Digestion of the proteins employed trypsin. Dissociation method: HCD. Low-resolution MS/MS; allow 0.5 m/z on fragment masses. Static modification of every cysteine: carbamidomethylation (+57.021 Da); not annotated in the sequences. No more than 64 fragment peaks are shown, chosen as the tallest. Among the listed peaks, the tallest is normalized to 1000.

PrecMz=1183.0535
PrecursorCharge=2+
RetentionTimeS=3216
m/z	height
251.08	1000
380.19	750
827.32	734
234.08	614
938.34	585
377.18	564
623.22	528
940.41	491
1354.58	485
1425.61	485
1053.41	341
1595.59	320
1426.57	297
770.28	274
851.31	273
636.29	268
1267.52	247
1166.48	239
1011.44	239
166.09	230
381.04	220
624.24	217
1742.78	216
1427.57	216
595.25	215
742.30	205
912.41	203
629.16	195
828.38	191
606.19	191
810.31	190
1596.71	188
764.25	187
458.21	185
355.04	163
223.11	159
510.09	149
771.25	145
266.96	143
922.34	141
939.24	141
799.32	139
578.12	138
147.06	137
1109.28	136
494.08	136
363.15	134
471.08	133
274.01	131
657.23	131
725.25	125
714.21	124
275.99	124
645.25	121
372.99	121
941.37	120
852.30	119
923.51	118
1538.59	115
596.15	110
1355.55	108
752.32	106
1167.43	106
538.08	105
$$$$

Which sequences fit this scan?
#1 LHENEFGIASTLDSSQCVTEK	almost certain, 99%

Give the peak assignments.
147.06: y1 | 223.11: a2 | 251.08: b2 | 275.99: y2 | 363.15: b3-NH3 | 377.18: y3 | 380.19: b3 | 381.04: b3+i | 458.21: y4-H2O | 494.08: b4 | 595.25: a5 | 606.19: b5-NH3 | 623.22: b5 | 624.24: b5+i | 636.29: y5 | 742.30: a6 | 752.32: b6-H2O | 764.25: y6 | 770.28: b6 | 771.25: b6+i | 799.32: a7 | 810.31: b7-NH3 | 827.32: b7 | 828.38: b7+i | 851.31: y7 | 852.30: y7+i | 912.41: a8 | 922.34: b8-H2O | 938.34: y8 | 939.24: y8+i | 940.41: b8 | 941.37: b8+i | 1011.44: b9 | 1053.41: y9 | 1166.48: y10 | 1167.43: y10+i | 1267.52: y11 | 1354.58: y12 | 1355.55: y12+i | 1425.61: y13 | 1426.57: y13+i | 1538.59: y14 | 1595.59: y15 | 1596.71: y15+i | 1742.78: y16

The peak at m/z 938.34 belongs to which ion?
You are looking at y8 at m/z 938.34, which corresponds to the last 8 residues (SSQCVTEK), charge 1+.

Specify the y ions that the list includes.
y1, y2, y3, y5, y6, y7, y8, y9, y10, y11, y12, y13, y14, y15 and y16.